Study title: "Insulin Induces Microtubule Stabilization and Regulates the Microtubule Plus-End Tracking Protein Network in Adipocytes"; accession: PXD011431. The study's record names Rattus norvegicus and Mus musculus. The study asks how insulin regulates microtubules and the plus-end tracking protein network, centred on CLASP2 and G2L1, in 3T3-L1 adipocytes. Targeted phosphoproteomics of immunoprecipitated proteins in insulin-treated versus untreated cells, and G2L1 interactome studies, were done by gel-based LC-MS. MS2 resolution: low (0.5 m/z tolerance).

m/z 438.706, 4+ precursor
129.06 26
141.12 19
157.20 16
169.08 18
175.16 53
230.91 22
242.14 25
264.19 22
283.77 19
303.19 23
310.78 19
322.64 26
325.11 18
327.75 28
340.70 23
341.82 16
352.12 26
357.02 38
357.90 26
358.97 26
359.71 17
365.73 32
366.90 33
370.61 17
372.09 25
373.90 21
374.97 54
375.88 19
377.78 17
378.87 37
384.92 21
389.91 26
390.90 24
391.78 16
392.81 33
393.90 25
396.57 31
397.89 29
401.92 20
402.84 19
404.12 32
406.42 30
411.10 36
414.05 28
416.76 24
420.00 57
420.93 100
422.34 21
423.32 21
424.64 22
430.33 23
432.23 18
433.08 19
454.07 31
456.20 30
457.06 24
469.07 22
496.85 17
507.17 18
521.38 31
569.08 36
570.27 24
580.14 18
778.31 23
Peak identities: none made
Call: unassigned